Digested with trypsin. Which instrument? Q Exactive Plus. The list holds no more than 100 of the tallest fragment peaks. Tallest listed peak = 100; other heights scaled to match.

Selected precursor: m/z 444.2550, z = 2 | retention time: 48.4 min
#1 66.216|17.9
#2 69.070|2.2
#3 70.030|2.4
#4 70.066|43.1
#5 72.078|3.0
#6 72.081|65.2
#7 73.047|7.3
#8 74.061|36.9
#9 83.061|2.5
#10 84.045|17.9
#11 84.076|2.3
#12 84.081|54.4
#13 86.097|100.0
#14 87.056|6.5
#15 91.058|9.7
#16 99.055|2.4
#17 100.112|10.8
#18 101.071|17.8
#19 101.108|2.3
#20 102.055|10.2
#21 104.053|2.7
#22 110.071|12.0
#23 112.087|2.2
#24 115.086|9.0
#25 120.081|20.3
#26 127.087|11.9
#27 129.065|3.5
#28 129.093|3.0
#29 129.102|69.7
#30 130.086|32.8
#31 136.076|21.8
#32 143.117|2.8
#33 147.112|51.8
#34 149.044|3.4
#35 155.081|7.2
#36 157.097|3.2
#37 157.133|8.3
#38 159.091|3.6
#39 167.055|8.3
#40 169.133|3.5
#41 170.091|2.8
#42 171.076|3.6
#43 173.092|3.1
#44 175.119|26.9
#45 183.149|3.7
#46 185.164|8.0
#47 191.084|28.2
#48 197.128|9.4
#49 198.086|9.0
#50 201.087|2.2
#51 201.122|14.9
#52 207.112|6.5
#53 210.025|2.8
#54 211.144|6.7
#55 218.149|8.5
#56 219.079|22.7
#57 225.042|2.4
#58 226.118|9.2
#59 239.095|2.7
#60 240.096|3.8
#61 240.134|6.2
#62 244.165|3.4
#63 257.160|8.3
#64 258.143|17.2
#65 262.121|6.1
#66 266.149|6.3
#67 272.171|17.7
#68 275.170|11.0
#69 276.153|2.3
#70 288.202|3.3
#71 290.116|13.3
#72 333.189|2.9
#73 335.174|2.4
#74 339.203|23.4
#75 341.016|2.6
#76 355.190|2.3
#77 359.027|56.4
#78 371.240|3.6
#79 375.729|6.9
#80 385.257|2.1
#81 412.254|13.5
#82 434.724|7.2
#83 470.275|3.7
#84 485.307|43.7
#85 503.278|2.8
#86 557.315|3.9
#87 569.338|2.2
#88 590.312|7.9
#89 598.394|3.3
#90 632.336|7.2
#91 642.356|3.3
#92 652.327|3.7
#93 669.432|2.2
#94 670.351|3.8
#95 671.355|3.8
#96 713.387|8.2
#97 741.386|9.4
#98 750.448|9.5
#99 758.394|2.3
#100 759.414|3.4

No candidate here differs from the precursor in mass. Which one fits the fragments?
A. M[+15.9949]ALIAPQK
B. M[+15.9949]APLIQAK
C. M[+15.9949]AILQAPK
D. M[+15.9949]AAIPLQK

Option D: M[+15.9949]AAIPLQK. Per candidate, the matched b and y ions number 5 for A, 6 for B, 5 for C and 8 for D.

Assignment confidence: 99%
Ions assigned:
imm(L/I)	86.097
y(1)-H2O	129.102
imm(K-NH3)	84.081
y(1)	147.112
y(4)	485.307
imm(P)	70.066
y(1)-NH3	130.086
a(2)	191.084
b(4)-CH4SO	339.203
b(2)	219.079
imm(Q-NH3)	84.045
imm(Q)	101.071
y(2)-NH3	258.143
parent-CH4SO²⁺	412.254
b(3)	290.116
y(2)	275.170
b(7)	741.386
b(3)-CH4SO	226.118
y(2)-H2O	257.160
b(2)-CH4SO	155.081
a(3)	262.121
y(5)	598.394
imm(M)	104.053
imm(K)	101.108
y(6)	669.432